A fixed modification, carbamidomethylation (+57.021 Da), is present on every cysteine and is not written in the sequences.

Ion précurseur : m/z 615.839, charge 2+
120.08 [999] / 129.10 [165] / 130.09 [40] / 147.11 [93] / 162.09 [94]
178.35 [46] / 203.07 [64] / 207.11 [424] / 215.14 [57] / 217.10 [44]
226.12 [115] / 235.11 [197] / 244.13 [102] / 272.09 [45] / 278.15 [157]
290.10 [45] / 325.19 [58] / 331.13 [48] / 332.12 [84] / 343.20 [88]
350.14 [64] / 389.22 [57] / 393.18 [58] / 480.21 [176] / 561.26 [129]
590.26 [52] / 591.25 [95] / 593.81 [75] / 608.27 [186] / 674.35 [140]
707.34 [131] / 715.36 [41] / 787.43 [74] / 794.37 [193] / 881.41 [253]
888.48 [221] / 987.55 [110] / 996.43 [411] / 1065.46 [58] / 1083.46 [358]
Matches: {"DKVTILGDGNAK": "very strong, 99%"}
PTMs: none
Calculated monoisotopic mass: 1229.6616 Da
Backbone bonds with an ion: 7 of 11
Neutral mass: 1229.663 Da
Peak labels:
mz,ion
888.48,y9
129.10,y1-H2O
674.35,y7
561.26,y6
226.12,b2-H2O
987.55,y10
244.13,b2
147.11,y1
343.20,b3
787.43,y8
325.19,b3-H2O
389.22,y4
130.09,y1-NH3
Another precursor seems to contribute: FSDSSVQSDMK [z=2] - b2 235.11, y2 278.15, b3 350.14, y3 393.18, y4 480.21, y5 608.27, y6 707.34, y7 794.37, y8 881.41, y9 996.43, y10 1083.46

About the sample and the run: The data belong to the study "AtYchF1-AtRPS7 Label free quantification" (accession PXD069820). Origin (species): Arabidopsis thaliana. Protein digestion was performed with trypsin. MS/MS on Orbitrap Fusion Lumos, fragmentation by HCD.